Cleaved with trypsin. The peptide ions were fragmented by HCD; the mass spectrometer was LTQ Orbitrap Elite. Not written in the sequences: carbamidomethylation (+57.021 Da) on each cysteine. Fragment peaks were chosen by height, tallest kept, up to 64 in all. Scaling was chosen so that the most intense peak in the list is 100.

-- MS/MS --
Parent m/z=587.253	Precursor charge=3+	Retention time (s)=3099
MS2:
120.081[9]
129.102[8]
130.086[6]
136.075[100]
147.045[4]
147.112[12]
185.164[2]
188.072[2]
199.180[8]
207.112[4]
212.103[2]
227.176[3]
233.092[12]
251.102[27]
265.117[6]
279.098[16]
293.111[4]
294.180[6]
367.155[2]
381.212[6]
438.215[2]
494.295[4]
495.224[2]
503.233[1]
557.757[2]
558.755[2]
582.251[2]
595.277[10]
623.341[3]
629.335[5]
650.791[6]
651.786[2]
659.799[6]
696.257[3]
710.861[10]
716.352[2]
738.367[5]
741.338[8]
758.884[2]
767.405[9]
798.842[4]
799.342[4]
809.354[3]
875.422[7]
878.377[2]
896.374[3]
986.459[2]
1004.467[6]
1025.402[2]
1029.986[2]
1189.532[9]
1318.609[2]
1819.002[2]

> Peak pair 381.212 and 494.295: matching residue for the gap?
Delta = 113.083; match: leucine or isoleucine (L/I) (residue mass 113.084).

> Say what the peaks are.
- y1 +K, 147.112
- y2 +F, 294.180
- y3 +S, 381.212
- y4 +L, 494.295
- y5 +E, 623.341
- y6 +D, 738.367
- y7 +H, 875.422
- y7++, 438.215
- y8 +E, 1004.467
- y10 +GQ, 1189.532
- y10++, 595.277
- y11++ +E, 659.799
- y12++ +Y, 741.338
- y13++ +D, 798.842
- b2 +YD, 279.098
- y1-H2O, 129.102
- y1-NH3, 130.086
- y8-H2O, 986.459
- y9-H2O++, 557.757
- y11-H2O++, 650.791
- a2, 251.102
- internal YE-CO, 265.117
- internal YE, 293.111
- imm(F), 120.081
- imm(Y), 136.075
- y13++ M+1, 799.342

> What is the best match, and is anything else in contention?
1. YDYEGQEHDELSFK	almost certain, 99%

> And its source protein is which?
Protein kinase C and casein kinase substrate in neurons protein 2 (PACSIN2, Q9UNF0), residues 435 to 448.

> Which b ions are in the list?
b2.

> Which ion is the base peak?
m/z 136.075: imm(Y), the immonium ion of tyrosine.

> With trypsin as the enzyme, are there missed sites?
None present.